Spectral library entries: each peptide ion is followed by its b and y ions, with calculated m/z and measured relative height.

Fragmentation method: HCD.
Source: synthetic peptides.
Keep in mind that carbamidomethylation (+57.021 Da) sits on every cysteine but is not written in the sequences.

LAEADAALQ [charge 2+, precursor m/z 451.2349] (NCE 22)
(147.076 | 999) <y1>
(185.128 | 150) <b2>
(260.160 | 200) <y2>
(314.171 | 40) <b3>
(331.198 | 20) <y3>
(385.208 | 30) <b4>
(500.235 | 50) <b5>
(571.272 | 150) <b6>
(642.309 | 500) <b7>
(717.341 | 50) <y7>
(755.393 | 230) <b8>

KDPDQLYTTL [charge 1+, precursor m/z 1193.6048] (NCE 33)
(233.150 | 100) <y2>
(244.129 | 599) <b2>
(334.197 | 67) <y3>
(497.261 | 33) <y4>
(584.267 | 500) <b5>
(697.352 | 999) <b6>
(738.403 | 33) <y6>
(860.415 | 666) <b7>
(950.483 | 300) <y8>
(961.463 | 333) <b8>
(1062.510 | 200) <b9>

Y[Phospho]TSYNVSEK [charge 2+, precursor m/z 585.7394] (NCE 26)
(147.113 | 70) <y1>
(276.155 | 30) <y2>
(345.085 | 240) <b2>
(363.187 | 300) <y3>
(413.701 | 10) <y7 2+>
(432.117 | 70) <b3>
(462.256 | 90) <y4>
(464.225 | 40) <y8 2+>
(576.299 | 230) <y5>
(709.223 | 20) <b5>
(739.362 | 250) <y6>
(826.394 | 999) <y7>
(927.442 | 100) <y8>

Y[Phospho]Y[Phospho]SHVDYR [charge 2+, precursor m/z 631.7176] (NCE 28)
(175.119 | 90) <y1>
(338.182 | 999) <y2>
(345.172 | 20) <y5 2+>
(388.688 | 50) <y6 2+>
(453.209 | 240) <y3>
(487.067 | 100) <b2>
(510.203 | 80) <y7 2+>
(552.278 | 150) <y4>
(574.099 | 20) <b3>
(689.337 | 120) <y5>
(711.158 | 180) <b4>
(776.369 | 210) <y6>
(810.226 | 130) <b5>
(925.253 | 649) <b6>
(1088.316 | 20) <b7>

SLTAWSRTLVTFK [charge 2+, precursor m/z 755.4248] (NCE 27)
(147.113 | 559) <y1>
(201.123 | 190) <b2>
(294.181 | 679) <y2>
(302.171 | 100) <b3>
(373.208 | 70) <b4>
(395.229 | 629) <y3>
(494.297 | 130) <y4>
(604.843 | 110) <y10 2+>
(655.367 | 579) <y11 2+>
(951.562 | 130) <y8>
(1016.552 | 370) <b9>
(1115.621 | 999) <b10>
(1137.641 | 210) <y9>
(1208.679 | 90) <y10>
(1216.668 | 639) <b11>
(1309.726 | 100) <y11>
(1363.737 | 340) <b12>

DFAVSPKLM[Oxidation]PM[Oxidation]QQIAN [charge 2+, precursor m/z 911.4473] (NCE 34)
(133.061 | 110) <y1>
(204.098 | 90) <y2>
(263.103 | 689) <b2>
(317.182 | 30) <y3>
(334.140 | 999) <b3>
(433.208 | 190) <b4>
(445.241 | 10) <y4>
(503.257 | 20) <b9 2+>
(520.240 | 100) <b5>
(573.299 | 160) <y5>
(625.301 | 20) <b11 2+>
(745.388 | 20) <b7>
(809.902 | 20) <b14 2+>
(817.387 | 120) <y7>
(845.421 | 10) <b15 2+>
(853.934 | 10) <y15 2+>
(858.472 | 110) <b8>
(1005.507 | 200) <b9>
(1249.596 | 20) <b11>
(1302.654 | 20) <y11>
(1377.654 | 10) <b12>
(1389.687 | 20) <y12>

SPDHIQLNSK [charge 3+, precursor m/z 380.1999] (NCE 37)
(147.113 | 539) <y1>
(185.092 | 190) <b2>
(219.093 | 30) <b4 2+>
(234.145 | 999) <y2>
(300.119 | 30) <b3>
(348.188 | 679) <y3>
(420.240 | 180) <y7 2+>
(437.178 | 150) <b4>
(461.272 | 480) <y4>
(477.754 | 100) <y8 2+>
(526.280 | 20) <y9 2+>
(550.262 | 60) <b5>
(589.330 | 320) <y5>
(678.321 | 40) <b6>
(702.414 | 300) <y6>
(839.473 | 50) <y7>
(954.500 | 30) <y8>

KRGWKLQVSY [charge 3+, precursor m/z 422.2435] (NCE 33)
(182.081 | 999) <y1>
(269.113 | 350) <y2>
(285.203 | 20) <b2>
(328.703 | 80) <b5 2+>
(342.225 | 20) <b3>
(385.245 | 130) <b6 2+>
(449.275 | 190) <b7 2+>
(498.809 | 90) <b8 2+>
(528.304 | 170) <b4>
(542.325 | 80) <b9 2+>
(656.399 | 160) <b5>
(769.483 | 60) <b6>
(897.542 | 50) <b7>

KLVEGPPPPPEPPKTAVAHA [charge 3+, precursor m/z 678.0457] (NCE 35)
(227.114 | 440) <y2>
(242.186 | 80) <b2>
(264.163 | 20) <b5 2+>
(298.151 | 180) <y3>
(312.689 | 599) <b6 2+>
(341.255 | 120) <b3>
(361.216 | 569) <b7 2+>
(397.219 | 60) <y4>
(397.730 | 160) <y8 2+>
(409.742 | 120) <b8 2+>
(446.256 | 589) <y9 2+>
(458.269 | 50) <b9 2+>
(468.257 | 60) <y5>
(470.297 | 60) <b4>
(527.319 | 999) <b5>
(559.304 | 40) <y11 2+>
(569.304 | 130) <y6>
(607.830 | 230) <y12 2+>
(624.372 | 679) <b6>
(656.356 | 180) <y13 2+>
(697.399 | 90) <y7>
(704.883 | 160) <y14 2+>
(721.424 | 140) <b7>
(753.409 | 50) <y15 2+>
(794.452 | 220) <y8>
(818.477 | 90) <b8>
(891.505 | 529) <y9>
(915.530 | 20) <b9>
(1020.547 | 30) <y10>
(1117.600 | 190) <y11>
(1141.625 | 160) <b11>
(1214.653 | 180) <y12>
(1311.706 | 90) <y13>
(1408.758 | 20) <y14>